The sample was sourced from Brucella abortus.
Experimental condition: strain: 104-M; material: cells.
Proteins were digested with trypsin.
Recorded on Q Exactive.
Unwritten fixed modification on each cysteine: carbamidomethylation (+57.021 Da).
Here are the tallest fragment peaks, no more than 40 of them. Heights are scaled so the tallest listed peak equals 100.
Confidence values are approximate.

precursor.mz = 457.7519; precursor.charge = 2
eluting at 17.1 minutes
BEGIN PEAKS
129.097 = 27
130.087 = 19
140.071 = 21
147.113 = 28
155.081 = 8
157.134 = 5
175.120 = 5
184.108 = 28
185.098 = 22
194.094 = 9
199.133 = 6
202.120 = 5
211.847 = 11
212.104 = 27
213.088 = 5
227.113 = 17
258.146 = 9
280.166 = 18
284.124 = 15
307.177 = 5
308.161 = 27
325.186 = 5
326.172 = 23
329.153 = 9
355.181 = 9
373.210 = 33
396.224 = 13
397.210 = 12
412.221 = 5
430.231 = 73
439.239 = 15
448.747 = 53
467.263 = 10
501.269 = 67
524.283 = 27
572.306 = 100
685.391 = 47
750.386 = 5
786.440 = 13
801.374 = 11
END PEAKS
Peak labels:
130.09  y1-NH3
147.11  y1
155.08  internal GP
202.12  a2
212.10  b2-H2O
213.09  b2-NH3
258.15  y2-H2O
284.12  internal GPE
325.19  b3-H2O
326.17  b3-NH3
373.21  y3
396.22  b4-H2O
397.21  b4-NH3
412.22  y4-H2O
430.23  y4
448.75  p-H2O 2+
467.26  b5-H2O
501.27  y5
524.28  b6-H2O
572.31  y6
685.39  y7
750.39  b8-H2O
786.44  y8
Shortlist:
  QTLAAGPEK (confident, 99%)
Theoretical neutral mass: 913.4869 Da
Error: +2.6 ppm
Backbone bonds with an ion: 7 of 8
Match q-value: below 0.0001
Protein match: Ubiquinone biosynthesis protein UbiU (ubiU, Q577A6)
Species: Brucella abortus
Order not fixed by the main ion series: P7-E8